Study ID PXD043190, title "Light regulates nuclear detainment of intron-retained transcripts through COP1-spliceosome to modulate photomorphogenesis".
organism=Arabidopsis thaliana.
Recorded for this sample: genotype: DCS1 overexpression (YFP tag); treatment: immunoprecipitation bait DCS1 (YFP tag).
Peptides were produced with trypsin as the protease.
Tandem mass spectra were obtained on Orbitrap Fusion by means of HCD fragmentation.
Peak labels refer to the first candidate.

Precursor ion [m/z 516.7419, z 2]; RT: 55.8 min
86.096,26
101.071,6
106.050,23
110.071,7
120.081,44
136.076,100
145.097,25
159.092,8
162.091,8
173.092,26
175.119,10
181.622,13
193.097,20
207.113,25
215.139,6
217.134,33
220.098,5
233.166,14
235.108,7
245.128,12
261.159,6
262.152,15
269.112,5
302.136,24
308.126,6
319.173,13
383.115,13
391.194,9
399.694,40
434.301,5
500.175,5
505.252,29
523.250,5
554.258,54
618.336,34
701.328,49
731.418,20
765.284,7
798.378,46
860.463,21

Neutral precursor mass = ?
1031.469 Da = 2 × (m/z − 1.00728).

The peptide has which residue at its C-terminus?
Arginine (R).

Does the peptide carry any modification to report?
Negative.

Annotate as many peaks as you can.
y1 = 175.119; y2 = 262.152; y3 = 391.194; y4 = 554.258; y5 = 701.328; y6 = 798.378; y6²⁺ = 399.694; b2 = 235.108; y2-NH3 = 245.128; a2 = 207.113; imm(F) = 120.081; imm(Y) = 136.076

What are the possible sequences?
1) FSPFYESR - 99%

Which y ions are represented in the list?
y1, y2, y3, y4, y5 and y6.